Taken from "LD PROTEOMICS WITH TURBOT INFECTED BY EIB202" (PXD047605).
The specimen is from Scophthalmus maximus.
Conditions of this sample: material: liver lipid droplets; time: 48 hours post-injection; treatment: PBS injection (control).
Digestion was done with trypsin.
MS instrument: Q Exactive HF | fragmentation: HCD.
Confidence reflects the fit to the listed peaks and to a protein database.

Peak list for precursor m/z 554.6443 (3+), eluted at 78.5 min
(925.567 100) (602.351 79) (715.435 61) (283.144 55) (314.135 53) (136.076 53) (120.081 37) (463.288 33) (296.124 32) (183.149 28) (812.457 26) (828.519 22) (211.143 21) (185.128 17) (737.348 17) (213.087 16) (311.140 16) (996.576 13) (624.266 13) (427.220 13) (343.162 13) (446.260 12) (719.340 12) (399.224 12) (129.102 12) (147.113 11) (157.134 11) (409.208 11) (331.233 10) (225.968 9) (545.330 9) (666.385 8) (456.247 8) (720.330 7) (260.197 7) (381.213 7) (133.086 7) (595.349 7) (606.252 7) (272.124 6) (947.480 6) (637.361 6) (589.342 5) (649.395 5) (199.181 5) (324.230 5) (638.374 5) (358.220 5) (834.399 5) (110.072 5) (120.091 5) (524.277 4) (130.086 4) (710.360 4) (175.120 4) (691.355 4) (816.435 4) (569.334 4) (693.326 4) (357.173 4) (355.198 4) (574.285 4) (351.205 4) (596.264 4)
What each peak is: 147.11 = y1 +K; 260.20 = y2 +L; 331.23 = y3 +A; 446.26 = y4 +D; 545.33 = y5 +V; 602.35 = y6 +G; 715.44 = y7 +I; 358.22 = y7++; 828.52 = y8 +L; 925.57 = y9 +P; 463.29 = y9++; 311.14 = b2 +YF; 624.27 = b5 +PDT; 737.35 = b6 +I; 834.40 = b7 +P; 947.48 = b8 +L; 129.10 = y1-H2O; 130.09 = y1-NH3; 606.25 = b5-H2O; 719.34 = b6-H2O; 283.14 = a2; 157.13 = int AL-CO; 183.15 = int IP-CO; 185.13 = int AL; 211.14 = int IP; 213.09 = int PD; 272.12 = int GVD; 296.12 = int PDT-H2O; 314.14 = int PDT; 324.23 = int IPL; 343.16 = int GVDA; 399.22 = int VDAL; 427.22 = int PDTI; 120.08 = immonium F; 136.08 = immonium Y
Candidate peptides:
  YFPDTIPLIGVDALK: 99%
Modified residues: none
Molecular formula: C80H124N16O22
Calculated mass: 1660.9076 Da
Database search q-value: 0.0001
Neutral mass: 1660.911 Da